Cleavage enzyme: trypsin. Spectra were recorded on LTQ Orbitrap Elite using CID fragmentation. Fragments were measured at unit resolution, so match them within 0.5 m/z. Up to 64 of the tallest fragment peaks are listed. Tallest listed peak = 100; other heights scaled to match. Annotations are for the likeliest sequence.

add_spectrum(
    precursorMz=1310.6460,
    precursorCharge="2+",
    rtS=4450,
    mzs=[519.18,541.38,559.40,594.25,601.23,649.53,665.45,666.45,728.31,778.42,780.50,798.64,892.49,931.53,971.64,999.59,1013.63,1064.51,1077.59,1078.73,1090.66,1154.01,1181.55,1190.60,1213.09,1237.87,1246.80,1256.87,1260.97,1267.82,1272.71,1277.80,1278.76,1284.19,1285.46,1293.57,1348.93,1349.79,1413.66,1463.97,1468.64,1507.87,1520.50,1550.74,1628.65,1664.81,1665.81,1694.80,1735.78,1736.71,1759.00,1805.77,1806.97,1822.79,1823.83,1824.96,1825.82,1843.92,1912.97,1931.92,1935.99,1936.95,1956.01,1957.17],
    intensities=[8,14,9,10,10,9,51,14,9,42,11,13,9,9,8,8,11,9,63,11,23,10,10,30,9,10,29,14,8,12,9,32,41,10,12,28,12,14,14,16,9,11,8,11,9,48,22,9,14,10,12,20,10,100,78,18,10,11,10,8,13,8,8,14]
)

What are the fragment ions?
y(5) = 594.25, y(6) +A = 665.45, y(7) +I = 778.42, y(10) +GEI = 1077.59, y(11) +I = 1190.60, y(12) +S = 1277.80, y(13) +A = 1348.93, y(14) +D = 1463.97, y(15) +S = 1550.74, y(16) +N = 1664.81, y(17) +A = 1735.78, y(18) +S = 1822.79, y(19) +I = 1935.99, b(5) = 541.38, b(8) +GSI = 798.64, b(13) = 1272.71, b(20) = 1956.01, y(12)-NH3 = 1260.97, b(8)-H2O = 780.50, b(15)-NH3 = 1413.66, y(6) isotope = 666.45, y(10) isotope = 1078.73, y(16) isotope = 1665.81, y(17) isotope = 1736.71, y(18) isotope = 1823.83, y(19) isotope = 1936.95

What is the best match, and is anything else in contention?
{"EIAQVGSISANSDASIGEIIANAM[+15.9949]DK": "95%"}

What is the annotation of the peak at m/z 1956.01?
m/z 1956.01, ion b(20), the first 20 residues (EIAQVGSISANSDASIGEII), charge 1+.

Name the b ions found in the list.
b5, b8, b13 and b20.

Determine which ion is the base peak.
m/z 1822.79 corresponds to y(18), i.e. the last 18 residues (SANSDASIGEIIANAMDK), charge 1+.

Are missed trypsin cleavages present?
No missed cleavages.